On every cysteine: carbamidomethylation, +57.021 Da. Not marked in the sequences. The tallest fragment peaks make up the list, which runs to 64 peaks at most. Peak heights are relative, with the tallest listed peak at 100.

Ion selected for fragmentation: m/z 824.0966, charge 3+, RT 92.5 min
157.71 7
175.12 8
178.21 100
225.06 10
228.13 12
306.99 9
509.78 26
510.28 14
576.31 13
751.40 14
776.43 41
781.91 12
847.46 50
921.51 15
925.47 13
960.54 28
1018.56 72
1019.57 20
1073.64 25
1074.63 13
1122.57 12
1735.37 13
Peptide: GAVYSMVEFNGK(gg)LLASINSTVR
ID confidence: 90%
Explained intensity: 34%; Cleavages seen: 7 of 21; From protein: DNA damage-binding protein 1 (DDB1, Q16531); Protein positions: 868-889; Organism: Homo sapiens; Observed mass: 2469.268 Da; Stretches of unproven order: G1-V3, Y4-K12, S16-I17, N18-V21
Explained peaks: y8 at 847.46; y7 at 776.43; y9 at 960.54; y10 at 1073.64; y5 at 576.31; b3 at 228.13; y1 at 175.12

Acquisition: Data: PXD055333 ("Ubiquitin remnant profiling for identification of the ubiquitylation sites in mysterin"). The biological source of the sample is Homo sapiens. The sample: strain: HEK293T; material: cells; genotype: mysterin RING finger and ATPase mutant (H4014N/K2426A/K2775A) overexpression; extract: K-ε-GG ubiquitin remnant peptide enrichment. The proteins underwent trypsin digestion. The spectra come from Orbitrap Fusion Lumos, and fragmentation was by HCD.